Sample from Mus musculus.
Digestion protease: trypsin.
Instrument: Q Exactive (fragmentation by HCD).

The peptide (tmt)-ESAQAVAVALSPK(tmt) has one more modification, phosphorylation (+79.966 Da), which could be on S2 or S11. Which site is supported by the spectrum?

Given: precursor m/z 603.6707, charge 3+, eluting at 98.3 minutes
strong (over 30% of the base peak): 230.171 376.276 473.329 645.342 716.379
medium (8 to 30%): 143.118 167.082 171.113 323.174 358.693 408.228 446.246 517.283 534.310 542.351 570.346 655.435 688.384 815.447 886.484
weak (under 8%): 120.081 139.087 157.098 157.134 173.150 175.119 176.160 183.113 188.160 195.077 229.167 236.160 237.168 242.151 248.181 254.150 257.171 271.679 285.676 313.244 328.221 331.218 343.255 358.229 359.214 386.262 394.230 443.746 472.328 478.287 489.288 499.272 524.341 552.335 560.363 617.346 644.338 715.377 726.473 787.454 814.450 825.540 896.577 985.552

Answer: S11 ((tmt)-ESAQAVAVALS(ph)PK(tmt)). Ion(s) b4 at 645.342, b5 at 716.379 and b7 at 886.484: match for S11, no match for S2.

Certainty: 99%
Ion assignments: 143.118 [AV-CO internal] | 171.113 [AV internal] | 230.171 [tag ion] | 237.168 [y2++] | 242.151 [AVA internal] | 271.679 [y3-H3PO4++] | 328.221 [y4-H3PO4++] | 331.218 [a1] | 359.214 [b1] | 376.276 [y1] | 446.246 [b2] | 473.329 [y2] | 489.288 [a3] | 499.272 [b3-H2O] | 517.283 [b3] | 542.351 [y3-H3PO4] | 617.346 [a4] | 645.342 [b4] | 655.435 [y4-H3PO4] | 688.384 [a5] | 716.379 [b5] | 726.473 [y5-H3PO4] | 787.454 [a6] | 815.447 [b6] | 825.540 [y6-H3PO4] | 886.484 [b7] | 896.577 [y7-H3PO4] | 985.552 [b8]